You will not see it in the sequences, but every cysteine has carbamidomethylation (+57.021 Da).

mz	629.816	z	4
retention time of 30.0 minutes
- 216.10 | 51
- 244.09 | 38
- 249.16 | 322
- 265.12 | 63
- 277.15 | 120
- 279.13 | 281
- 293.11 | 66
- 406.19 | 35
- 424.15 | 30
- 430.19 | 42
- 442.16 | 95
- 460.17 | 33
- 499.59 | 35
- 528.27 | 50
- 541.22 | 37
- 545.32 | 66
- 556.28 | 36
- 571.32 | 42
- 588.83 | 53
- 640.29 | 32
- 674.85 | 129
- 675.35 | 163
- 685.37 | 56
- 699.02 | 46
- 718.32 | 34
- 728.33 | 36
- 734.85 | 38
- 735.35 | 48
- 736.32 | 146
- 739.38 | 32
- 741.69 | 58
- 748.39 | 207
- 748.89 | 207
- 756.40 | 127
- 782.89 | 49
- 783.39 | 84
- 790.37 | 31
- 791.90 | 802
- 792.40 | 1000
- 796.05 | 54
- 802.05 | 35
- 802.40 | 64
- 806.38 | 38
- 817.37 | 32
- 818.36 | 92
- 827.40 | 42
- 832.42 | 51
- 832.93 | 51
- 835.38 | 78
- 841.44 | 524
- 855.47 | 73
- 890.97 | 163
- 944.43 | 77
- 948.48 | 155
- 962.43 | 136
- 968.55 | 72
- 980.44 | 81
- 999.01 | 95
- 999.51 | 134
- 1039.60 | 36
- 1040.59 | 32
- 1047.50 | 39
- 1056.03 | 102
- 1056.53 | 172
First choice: IYENTDVVSFGDHALVANSHTVK
Confidence: 99%
Other possibilities: n/a
Elemental formula: C111H170N30O37; Theoretical neutral mass: 2515.2343 Da; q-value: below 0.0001; Protein match: Gamma-glutamylputrescine oxidoreductase (puuB1, A0A0D8FYB6); Protein positions: 196-218; Taxon: Ferrimicrobium acidiphilum
Interpreted peaks: {"571.32": "y5", "685.37": "y6 +N", "756.40": "y7 +A", "855.47": "y8 +V", "968.55": "y9 +L", "1039.60": "y10 +A", "588.83": "y11 2+ +H", "674.85": "y13 2+ +GD", "748.39": "y14 2+ +F", "791.90": "y15 2+ +S", "528.27": "y15 3+", "841.44": "y16 2+ +V", "890.97": "y17 2+ +V", "948.48": "y18 2+ +D", "999.01": "y19 2+ +T", "1056.03": "y20 2+ +N", "277.15": "b2 +IY", "406.19": "b3 +E", "736.32": "b6 +NTD", "835.38": "b7 +V", "739.38": "y7-NH3", "782.89": "y15-H2O 2+", "783.39": "y15-NH3 2+", "832.42": "y16-H2O 2+", "817.37": "b7-H2O", "818.36": "b7-NH3", "249.16": "a2", "216.10": "internal-NT", "244.09": "internal-EN", "265.12": "internal-YE-CO", "293.11": "internal-YE", "430.19": "internal-NTDV", "460.17": "internal-ENTD", "675.35": "y13 2+ M+1", "748.89": "y14 2+ M+1", "792.40": "y15 2+ M+1", "999.51": "y19 2+ M+1", "1056.53": "y20 2+ M+1"}

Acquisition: Sample: Ferrimicrobium acidiphilum DSM 19497. Sample details: strain: DSM 19497; material: cells. Enzymatic digestion was performed using trypsin. Acquired on Orbitrap Fusion with HCD.